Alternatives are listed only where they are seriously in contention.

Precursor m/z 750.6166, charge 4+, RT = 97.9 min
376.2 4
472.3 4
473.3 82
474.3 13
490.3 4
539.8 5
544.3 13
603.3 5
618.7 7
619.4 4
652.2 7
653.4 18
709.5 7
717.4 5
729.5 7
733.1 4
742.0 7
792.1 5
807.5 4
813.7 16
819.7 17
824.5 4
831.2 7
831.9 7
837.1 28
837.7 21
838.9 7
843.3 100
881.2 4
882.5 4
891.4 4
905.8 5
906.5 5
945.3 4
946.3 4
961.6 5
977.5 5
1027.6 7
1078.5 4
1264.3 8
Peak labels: y1 (376.2) | y2 (473.3) | y3 (544.3) | y6 (946.3) | y10++ (709.5) | y13++ (882.5) | y15++ (961.6) | b4 (652.2) | b7 (977.5) | b8 (1078.5) | b13++ (792.1) | b17++ (1027.6) | b21++ (1264.3) | b21+++ (843.3) | b11-H2O++ (653.4) | y2 isotope (474.3)
Ranked matches:
  [+229.1629]-TGYTPDITGTSC[+57.0215]VDLNEC[+57.0215]NQAPK[+229.1629], probability 90%
Formula: C120[13C]8H205N31[15N]2O45S2
Calculated mass: 2998.4418 Da
Mass error: -1.5 ppm
Cleavages seen: 9 of 22
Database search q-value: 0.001
Protein: Fibrillin-1 (FBN1, P35555)
Protein positions: 2431-2453
Species: Homo sapiens
Order not shown by the fragments: T1-T4, P5-I7, G9-T10, S11-V13, D14-E17, C18-Q20

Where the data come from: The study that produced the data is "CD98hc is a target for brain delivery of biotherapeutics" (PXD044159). The sample originates from Homo sapiens. Brain capillaries lysed in DDM buffer, sonicated, reduced/alkylated, TCA-precipitated, LysC/trypsin digested, TMT 10-plex labelled, pooled, high-pH reversed-phase fractionated into 8 fractions; LC-MS2/MS3 on Orbitrap Fusion. Proteolysis: trypsin. Instrument and fragmentation method: Orbitrap Fusion, CID. Low-resolution MS/MS; allow 0.5 m/z on fragment masses.